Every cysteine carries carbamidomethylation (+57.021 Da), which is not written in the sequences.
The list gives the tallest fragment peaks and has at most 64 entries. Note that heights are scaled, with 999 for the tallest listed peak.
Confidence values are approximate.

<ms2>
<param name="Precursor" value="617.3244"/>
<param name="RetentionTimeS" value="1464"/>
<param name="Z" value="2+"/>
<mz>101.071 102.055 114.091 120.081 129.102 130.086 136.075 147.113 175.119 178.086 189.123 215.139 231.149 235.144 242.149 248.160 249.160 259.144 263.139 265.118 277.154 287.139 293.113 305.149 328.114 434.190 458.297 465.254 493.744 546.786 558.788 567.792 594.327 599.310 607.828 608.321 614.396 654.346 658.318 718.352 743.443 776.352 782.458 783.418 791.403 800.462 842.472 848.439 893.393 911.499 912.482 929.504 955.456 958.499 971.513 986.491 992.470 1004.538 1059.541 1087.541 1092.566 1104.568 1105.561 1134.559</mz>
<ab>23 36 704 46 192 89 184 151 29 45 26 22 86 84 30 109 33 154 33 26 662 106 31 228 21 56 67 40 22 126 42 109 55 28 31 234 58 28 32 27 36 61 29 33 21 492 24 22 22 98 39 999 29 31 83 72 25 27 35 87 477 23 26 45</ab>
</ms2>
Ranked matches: {"(ac)-VYEGERPLTK": "99%"}
Modified residues: acetylation on the N-terminus; Formula: C55H88N14O18; Calculated mass: 1232.6401 Da; Precursor mass error: -4.7 ppm; From protein: Endoplasmic reticulum chaperone BiP (HSPA5, P11021); Location: 465-474; Protein's organism: Homo sapiens
Annotation: y8 (929.504) | a1 (114.091) | a2 (277.154) | y7 (800.462) | y9 (1092.566) | parent-H2O++ (608.321) | b2 (305.149) | y1-H2O (129.102) | immonium Y (136.075) | y1 (147.113) | y9++ (546.786) | y2 (248.160) | b2-H2O (287.139) | y8-H2O (911.499) | y1-NH3 (130.086) | b9 (1087.541) | b8 (986.491) | y4 (458.297) | b6 (776.352) | y5 (614.396) | b3 (434.190) | y8++ (465.254) | y8-NH3 (912.482) | y6 (743.443) | immonium E (102.055) | a9 (1059.541) | a8 (958.499) | internal YE (293.113) | y7-H2O (782.458) | internal YE-CO (265.118) | b8++ (493.744) | internal LT (215.139)

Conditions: Sample: Homo sapiens. Digested with trypsin. Ion dissociation was performed by HCD.